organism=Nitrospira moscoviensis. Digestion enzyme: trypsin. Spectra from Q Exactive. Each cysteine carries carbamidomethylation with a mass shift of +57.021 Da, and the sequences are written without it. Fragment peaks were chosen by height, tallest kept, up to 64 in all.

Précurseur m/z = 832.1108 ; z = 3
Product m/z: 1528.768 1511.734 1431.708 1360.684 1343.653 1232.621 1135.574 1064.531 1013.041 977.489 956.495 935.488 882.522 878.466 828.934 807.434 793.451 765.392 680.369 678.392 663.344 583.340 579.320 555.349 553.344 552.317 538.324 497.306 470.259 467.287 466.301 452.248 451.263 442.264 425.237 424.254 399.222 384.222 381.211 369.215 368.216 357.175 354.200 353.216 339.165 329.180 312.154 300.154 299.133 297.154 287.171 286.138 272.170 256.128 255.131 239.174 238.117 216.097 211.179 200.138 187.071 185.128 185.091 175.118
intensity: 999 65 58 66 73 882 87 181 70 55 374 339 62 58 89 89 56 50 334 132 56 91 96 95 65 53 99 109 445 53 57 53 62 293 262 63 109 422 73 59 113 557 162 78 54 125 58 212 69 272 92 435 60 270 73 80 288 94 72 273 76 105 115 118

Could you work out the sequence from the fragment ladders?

With a charge of 3+, the precursor at m/z 832.1108 amounts to 2493.311 Da as a neutral molecule.

Start at 19.018 (water plus a proton) and follow the y series from the C-terminus:
y1 175.118: +156.100 = R
y3 451.263: +276.145 = tentatively L/I + Y, order unknown
y4 579.320: +128.057 = Q
y5 678.392: +99.072 = V
y6 807.434: +129.042 = E
y7 878.466: +71.032 = A
y8 935.488: +57.022 = G
y9 1064.531: +129.043 = E
y10 1135.574: +71.043 = A
y11 1232.621: +97.047 = P
y12 1360.684: +128.063 = Q
y13 1431.708: +71.024 = A
y14 1528.768: +97.060 = P
Last y -> MH+ (whole peptide): 965.55 = a stretch that the mass alone does not identify

b series from the N-terminal end, starting value H+ (1.007):
b(n) 286.138: +285.131 = tentatively E + R, or V + W, order unknown
b(n) 357.175: +71.037 = A
b(n) 470.259: +113.084 = L/I
b(n) 583.340: +113.081 = L/I

Between the cleavages of b 583.340 and y 1528.768, by the precursor mass: 383.22 = a stretch that the mass alone does not identify

Together the steps give (285.131 Da)ALL(383.22 Da)PAQPAEGAEVQ(276.145 Da)R, with each open stretch written as its mass. L is written for L/I.

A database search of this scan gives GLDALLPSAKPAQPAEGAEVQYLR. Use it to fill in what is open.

285.131 Da is GLD, whose residues add up to 285.132.
383.22 Da is PSAK, whose residues add up to 383.217.
276.145 Da is YL, whose residues add up to 276.147.
Calculated mass 2493.323 Da; observed 2493.311 Da.

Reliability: secure
Peak annotations:
175.12,y(1)+
185.09,internal-PS
185.13,internal-AL
187.07,internal-DA
200.14,internal-AK
238.12,internal-PSA-H2O
256.13,internal-PSA
286.14,b(3)+
287.17,internal-SAK
297.15,internal-PAQ
300.15,internal-LDA
329.18,a(4)+
339.17,b(4)-H2O+
357.18,b(4)+
384.22,internal-PSAK
442.26,a(5)+
451.26,y(3)+
452.25,b(5)-H2O+
470.26,b(5)+
555.35,a(6)+
579.32,y(4)+
583.34,b(6)+
678.39,y(5)+
807.43,y(6)+
828.93,y(15)++
878.47,y(7)+
935.49,y(8)+
956.50,y(18)++
1013.04,y(19)++
1064.53,y(9)+
1135.57,y(10)+
1232.62,y(11)+
1343.65,y(12)-NH3+
1360.68,y(12)+
1431.71,y(13)+
1511.73,y(14)-NH3+
1528.77,y(14)+